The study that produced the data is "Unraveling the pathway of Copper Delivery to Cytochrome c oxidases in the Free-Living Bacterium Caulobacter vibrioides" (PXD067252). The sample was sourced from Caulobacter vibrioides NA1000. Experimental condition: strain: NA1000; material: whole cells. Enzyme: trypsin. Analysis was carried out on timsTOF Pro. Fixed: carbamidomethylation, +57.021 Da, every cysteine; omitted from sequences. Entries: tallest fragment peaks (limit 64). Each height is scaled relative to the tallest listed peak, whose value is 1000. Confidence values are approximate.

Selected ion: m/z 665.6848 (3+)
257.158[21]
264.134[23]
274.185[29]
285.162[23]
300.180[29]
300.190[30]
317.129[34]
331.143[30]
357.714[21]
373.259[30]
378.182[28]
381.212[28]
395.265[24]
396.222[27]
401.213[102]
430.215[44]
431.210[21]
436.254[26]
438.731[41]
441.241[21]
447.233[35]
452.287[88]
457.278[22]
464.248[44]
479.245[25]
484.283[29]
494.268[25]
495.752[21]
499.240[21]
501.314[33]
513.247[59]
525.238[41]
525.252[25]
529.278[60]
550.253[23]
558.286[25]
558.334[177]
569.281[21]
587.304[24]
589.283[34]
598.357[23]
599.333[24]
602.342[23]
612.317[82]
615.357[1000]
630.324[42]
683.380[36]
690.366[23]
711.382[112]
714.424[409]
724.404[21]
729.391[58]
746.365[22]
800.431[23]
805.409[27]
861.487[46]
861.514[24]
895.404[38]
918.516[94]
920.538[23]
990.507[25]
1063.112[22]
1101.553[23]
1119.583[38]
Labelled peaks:
y2 +VR 274.185
y3 +V 373.259
y4 +Q 501.314
y5 +G 558.334
y6 +G 615.357
y7 +V 714.424
y7++ 357.714
y8 +F 861.487
y9 +G 918.516
y12 +GGS 1119.583
y14++ +VF 683.380
b3 +MQG 317.129
b4 +L 430.215
b5 +V 529.278
b6 +T 630.324
b7 +V 729.391
b10 +FGG 990.507
y2-NH3 257.158
y4-NH3 484.283
y10-H2O++ 494.268
b6-H2O 612.317
b7-H2O 711.382
VTV internal 300.190
What it could be:
1. MQGLVTVFGGSGFVGGQVVR (very high)
Formula: C89H143N25O25S; Calculated monoisotopic mass: 1994.0408 Da; Precursor error: -4.1 ppm; Intensity explained: 67%; Cleavages seen: 15 of 19; Source protein: NADH-ubiquinone oxidoreductase subunit (CCNA_03718, A0A0H3CCA7); Protein positions: 1-20; Measured neutral mass: 1994.033 Da; Order taken from the database: M1-G3, V19-R20